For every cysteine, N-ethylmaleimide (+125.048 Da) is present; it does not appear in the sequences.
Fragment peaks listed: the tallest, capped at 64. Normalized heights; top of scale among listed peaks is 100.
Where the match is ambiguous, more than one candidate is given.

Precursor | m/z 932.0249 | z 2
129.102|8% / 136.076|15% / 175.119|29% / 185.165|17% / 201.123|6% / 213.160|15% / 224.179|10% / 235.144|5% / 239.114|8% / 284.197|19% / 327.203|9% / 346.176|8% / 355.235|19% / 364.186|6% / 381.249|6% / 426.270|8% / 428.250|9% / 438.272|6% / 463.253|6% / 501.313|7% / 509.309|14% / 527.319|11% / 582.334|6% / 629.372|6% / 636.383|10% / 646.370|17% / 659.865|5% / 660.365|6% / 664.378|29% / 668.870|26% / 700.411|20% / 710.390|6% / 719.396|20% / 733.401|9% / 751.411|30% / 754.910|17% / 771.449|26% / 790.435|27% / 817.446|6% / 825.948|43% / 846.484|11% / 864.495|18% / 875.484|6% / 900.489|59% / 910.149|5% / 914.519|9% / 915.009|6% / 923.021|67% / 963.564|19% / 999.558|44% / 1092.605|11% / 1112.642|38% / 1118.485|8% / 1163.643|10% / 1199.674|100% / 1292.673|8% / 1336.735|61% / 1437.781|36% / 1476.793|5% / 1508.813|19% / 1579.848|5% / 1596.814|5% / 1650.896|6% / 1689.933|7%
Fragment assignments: 1199.674 is y11, 923.021 is precursor-H2O^2, 1336.735 is y12, 900.489 is y8, 999.558 is y9, 825.948 is y16^2, 1112.642 is y10, 1437.781 is y13, 751.411 is b8, 175.119 is y1, 664.378 is b7, 790.435 is y15^2, 668.870 is y12^2, 771.449 is y7, 719.396 is y13^2, 700.411 is y6, 284.197 is b3, 963.564 is b10, 355.235 is b4, 1508.813 is y14, 864.495 is b9, 754.910 is y14^2, 185.165 is a2, 646.370 is b7-H2O, 213.160 is b2, 509.309 is b6-H2O, 846.484 is b9-H2O, 527.319 is b6, 1092.605 is b11, 636.383 is a7, 1163.643 is b12, 327.203 is int. NLV, 733.401 is b8-H2O, 426.270 is b5, 239.114 is int. TH, 501.313 is y4, 629.372 is y5, 875.484 is y17^2, 660.365 is y12-H2O^2 isotope, 201.123 is int. SL, 1650.896 is y16, 710.390 is y13-H2O^2, 1476.793 is b15, 1579.848 is y15, 659.865 is y12-H2O^2
Best candidate: LVAAATHSLVEAAQNLVR
Confidence in the match: confident, 99%
Not ruled out: -
Modified residues: none | Formula: C81H139N25O25 | Cleavages seen: 16 of 17 | Protein match: Rhea, isoform B (rhea, Q9VSL8) | Location: 2406-2423 | Protein's organism: Drosophila melanogaster | Observed mass: 1862.035 Da

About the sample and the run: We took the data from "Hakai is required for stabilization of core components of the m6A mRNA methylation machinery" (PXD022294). Species: Drosophila melanogaster. The digesting enzyme was trypsin. Spectra were recorded on Q Exactive Plus using HCD fragmentation.